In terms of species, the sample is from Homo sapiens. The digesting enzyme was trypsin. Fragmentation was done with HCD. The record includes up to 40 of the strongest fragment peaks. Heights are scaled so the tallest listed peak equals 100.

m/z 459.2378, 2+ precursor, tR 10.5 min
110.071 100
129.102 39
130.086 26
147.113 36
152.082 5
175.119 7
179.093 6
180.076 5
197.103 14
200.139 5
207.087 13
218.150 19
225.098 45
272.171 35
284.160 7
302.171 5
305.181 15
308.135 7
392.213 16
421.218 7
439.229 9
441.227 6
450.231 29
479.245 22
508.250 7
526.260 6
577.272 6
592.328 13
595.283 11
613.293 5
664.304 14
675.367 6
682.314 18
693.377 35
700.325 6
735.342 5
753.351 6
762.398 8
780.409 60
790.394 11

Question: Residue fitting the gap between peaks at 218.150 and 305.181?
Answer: Gap: 87.031 | Match: serine (S) | Residue mass: 87.032

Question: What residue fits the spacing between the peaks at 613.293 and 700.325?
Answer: A gap of 87.032 fits serine (S), residue mass 87.032.

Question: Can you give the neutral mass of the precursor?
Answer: Evaluating 2 × (m/z − 1.00728) gives 916.461 Da.

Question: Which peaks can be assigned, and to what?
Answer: 110.071 (immonium H), 129.102 (y1-H2O), 130.086 (y1-NH3), 147.113 (y1), 197.103 (a2), 200.139 (y2-H2O), 207.087 (b2-H2O), 218.150 (y2), 225.098 (b2), 284.160 (int(STL-H2O)), 302.171 (int(STL)), 305.181 (y3), 308.135 (b3-H2O), 392.213 (y4), 421.218 (b4-H2O), 439.229 (b4), 450.231 (precursor-H2O²⁺), 479.245 (y5), 508.250 (b5-H2O), 526.260 (b5), 592.328 (y6), 595.283 (b6-H2O), 613.293 (b6), 675.367 (y7-H2O), 682.314 (b7-H2O), 693.377 (y7), 700.325 (b7), 753.351 (b8-H2O), 762.398 (y8-H2O), 780.409 (y8)

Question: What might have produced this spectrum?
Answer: HSTLSSSAK
Certainty: almost certain, 99%

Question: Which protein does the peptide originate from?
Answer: Ankyrin-2 (ANK2, Q01484), residues 1830 to 1838.